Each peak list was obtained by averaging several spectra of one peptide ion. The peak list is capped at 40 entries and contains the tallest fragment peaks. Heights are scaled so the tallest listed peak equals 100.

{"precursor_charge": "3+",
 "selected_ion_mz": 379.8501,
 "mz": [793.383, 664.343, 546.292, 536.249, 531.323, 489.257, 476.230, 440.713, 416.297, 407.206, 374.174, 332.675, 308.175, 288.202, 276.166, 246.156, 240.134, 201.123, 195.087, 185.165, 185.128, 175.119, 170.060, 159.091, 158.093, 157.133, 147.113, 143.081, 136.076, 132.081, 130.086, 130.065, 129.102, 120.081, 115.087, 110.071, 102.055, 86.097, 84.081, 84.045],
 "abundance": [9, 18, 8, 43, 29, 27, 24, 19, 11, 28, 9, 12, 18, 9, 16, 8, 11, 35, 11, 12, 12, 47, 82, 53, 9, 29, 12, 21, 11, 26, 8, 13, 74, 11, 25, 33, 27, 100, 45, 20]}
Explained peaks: {"Imm-E-H2O": 84.045, "Imm-K-NH3": 84.081, "Imm-E": 102.055, "y1-NH3": 158.093, "Imm-W": 159.091, "y1": 175.119, "y2": 276.166, "y5++": 332.675, "prec-NH3+++": 374.174, "y3": 407.206, "y7++": 440.713, "y8++": 476.230, "y4": 536.249, "y5": 664.343, "y6": 793.383}
Likeliest peptide: WASEKEMTR
Probability: 99%
Other possibilities: none close
Theoretical neutral mass: 1136.5284 Da
Matched intensity: 37%
Bond coverage: 8 of 8
Protein: Uncharacterized protein YecA (yecA, P0AD05)
Organism: Escherichia coli

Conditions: In terms of species, the sample is from Escherichia coli. Fragment ions were generated by HCD.